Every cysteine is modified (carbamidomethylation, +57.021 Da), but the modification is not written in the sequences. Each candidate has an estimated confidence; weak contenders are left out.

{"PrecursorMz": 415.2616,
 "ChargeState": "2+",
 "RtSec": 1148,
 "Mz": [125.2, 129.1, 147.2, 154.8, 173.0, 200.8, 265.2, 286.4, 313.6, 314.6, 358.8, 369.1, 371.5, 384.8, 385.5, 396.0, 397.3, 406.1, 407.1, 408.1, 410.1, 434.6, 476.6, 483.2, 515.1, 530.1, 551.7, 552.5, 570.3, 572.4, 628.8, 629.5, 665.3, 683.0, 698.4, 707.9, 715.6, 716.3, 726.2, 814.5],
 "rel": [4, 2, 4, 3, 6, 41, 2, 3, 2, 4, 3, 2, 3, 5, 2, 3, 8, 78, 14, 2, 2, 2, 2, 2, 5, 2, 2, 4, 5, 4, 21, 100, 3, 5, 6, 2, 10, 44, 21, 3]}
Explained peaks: y1 +K at 147.2, y6 at 572.4, y7 +G at 629.5, y8 +S at 716.3, y8 2+ at 358.8, b2 +LS at 200.8, b7 at 570.3, y8-H2O at 698.4, b5-H2O at 396.0, b8-H2O at 665.3, a2 at 173.0, prec-H2O 2+ at 406.1
Top candidate: LSGGVGVIK
Match confidence: firm, 99%
PTMs: none | Theoretical neutral mass: 828.5069 Da | Precursor error: +2.1 ppm | From protein: Chaperonin GroEL (groEL, A0A2T5I8C0) | Residues: 370-378 | Organism: Trichococcus patagoniensis | Stretches of unproven order: G4-V7

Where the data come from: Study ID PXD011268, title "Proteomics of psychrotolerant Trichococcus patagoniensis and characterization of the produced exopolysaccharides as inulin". The sample originates from Trichococcus patagoniensis. Recorded for this sample: strain: DSM 18806T; material: cells; treatment: growth at 0 °C; extract: French press lysate, in-gel tryptic digest; fraction: gel slice b. Cleavage enzyme: trypsin. For these measurements the instrument was LTQ Orbitrap and fragmentation was done by CID. Fragment m/z values are accurate only to about 0.5.